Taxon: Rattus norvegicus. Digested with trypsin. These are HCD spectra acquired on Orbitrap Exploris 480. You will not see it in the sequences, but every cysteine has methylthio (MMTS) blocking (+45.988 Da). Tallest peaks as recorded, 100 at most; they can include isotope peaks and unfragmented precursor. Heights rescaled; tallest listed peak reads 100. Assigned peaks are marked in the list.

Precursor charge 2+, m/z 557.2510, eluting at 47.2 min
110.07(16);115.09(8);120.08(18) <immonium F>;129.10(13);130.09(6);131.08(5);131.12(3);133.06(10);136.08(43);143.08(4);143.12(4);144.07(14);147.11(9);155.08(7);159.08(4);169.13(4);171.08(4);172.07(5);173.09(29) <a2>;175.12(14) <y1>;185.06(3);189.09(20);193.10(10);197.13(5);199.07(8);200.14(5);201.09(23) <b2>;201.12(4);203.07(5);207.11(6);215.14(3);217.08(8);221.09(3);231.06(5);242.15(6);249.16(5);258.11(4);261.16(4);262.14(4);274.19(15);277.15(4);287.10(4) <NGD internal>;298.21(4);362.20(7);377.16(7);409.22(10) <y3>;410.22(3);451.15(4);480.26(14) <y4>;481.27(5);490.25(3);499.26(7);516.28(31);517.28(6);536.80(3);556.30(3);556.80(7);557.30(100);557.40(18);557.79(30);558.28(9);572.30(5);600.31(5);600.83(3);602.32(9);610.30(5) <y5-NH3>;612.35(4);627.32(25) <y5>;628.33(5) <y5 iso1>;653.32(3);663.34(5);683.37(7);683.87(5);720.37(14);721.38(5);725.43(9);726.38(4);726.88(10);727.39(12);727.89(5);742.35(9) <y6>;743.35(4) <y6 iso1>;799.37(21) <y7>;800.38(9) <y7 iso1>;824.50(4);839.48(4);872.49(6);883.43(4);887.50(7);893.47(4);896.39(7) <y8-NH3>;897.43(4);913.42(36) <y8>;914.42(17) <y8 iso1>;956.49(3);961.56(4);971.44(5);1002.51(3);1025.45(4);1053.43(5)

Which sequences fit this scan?
AENGDFASFR
Confidence: 0.99

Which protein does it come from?
Histidine-rich glycoprotein (Hrg, Q99PS8), residues 165 to 174.

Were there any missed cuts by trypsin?
Zero missed sites.

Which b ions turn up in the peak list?
b2.

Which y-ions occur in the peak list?
y1, y3, y4, y5, y6, y7 and y8.